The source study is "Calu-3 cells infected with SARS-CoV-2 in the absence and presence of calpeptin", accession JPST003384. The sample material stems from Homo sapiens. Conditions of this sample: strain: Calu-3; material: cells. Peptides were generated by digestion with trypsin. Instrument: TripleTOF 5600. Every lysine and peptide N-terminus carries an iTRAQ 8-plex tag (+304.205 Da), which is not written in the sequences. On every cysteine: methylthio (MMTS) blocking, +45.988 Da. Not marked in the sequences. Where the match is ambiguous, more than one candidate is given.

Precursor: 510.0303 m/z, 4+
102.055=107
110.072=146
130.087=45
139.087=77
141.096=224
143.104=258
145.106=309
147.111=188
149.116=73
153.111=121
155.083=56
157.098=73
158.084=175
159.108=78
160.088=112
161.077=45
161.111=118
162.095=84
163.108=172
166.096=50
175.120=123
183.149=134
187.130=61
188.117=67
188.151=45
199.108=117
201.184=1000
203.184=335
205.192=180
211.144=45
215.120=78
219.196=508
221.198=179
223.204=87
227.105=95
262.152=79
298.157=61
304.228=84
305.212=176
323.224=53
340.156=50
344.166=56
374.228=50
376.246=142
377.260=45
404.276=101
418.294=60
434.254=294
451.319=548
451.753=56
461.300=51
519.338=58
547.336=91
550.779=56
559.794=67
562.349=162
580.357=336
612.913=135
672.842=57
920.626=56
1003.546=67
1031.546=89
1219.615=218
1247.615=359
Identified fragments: y1 = 451.319 | y2 = 580.357 | b5^2+ = 451.753 | b6 = 1031.546 | b7^2+ = 559.794 | b8 = 1247.615 | b9^2+ = 672.842 | y2-H2O = 562.349 | b7-H2O^2+ = 550.779 | a6 = 1003.546 | imm. E = 102.055 | whole tag = 305.212
Peptide candidates:
1. SQRPEESEPLEK [0.99]
PTMs: only the fixed ones; Calculated mass: 2036.1000 Da; Intensity explained: 23%; Bond coverage: 7 of 11; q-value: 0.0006; Taxon: Homo sapiens; Neutral mass: 2036.092 Da